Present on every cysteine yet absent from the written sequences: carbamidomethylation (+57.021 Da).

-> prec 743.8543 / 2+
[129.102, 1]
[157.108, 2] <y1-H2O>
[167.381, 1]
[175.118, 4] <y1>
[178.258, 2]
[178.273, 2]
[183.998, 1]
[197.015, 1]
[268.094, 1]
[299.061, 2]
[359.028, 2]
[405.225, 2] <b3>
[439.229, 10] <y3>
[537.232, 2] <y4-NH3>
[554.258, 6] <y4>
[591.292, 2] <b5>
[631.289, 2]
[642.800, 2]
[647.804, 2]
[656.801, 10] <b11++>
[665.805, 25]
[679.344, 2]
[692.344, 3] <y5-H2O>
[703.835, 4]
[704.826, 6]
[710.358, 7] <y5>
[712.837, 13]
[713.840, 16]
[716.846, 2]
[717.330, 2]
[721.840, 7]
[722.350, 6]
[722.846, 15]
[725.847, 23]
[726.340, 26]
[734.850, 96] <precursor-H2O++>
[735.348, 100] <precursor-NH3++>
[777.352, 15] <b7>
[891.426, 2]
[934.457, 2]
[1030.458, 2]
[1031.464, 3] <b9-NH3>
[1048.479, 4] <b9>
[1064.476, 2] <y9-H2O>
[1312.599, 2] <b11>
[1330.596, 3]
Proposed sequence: FTRGEADRDTYR
Est. probability: 0.99
Alternative assignments: nothing close
Mods: none
Elemental formula: C62H95N21O22
Monoisotopic mass: 1485.6961 Da
Mass error: -1.3 ppm
Intensity explained: 61%
Bonds covered: 6 of 11
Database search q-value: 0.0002
Observed mass: 1485.694 Da
Residues whose order the peaks leave open: F1-R3, G4-E5, A6-D7, T10-Y11

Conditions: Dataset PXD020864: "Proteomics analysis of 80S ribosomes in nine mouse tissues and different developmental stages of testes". Sample: Mus musculus. Sample conditions: material: liver; time: adult; extract: 80S ribosome (monosome) proteins. Peptides were generated by digestion with trypsin. The spectra come from Orbitrap Fusion Lumos, and fragmentation was by HCD.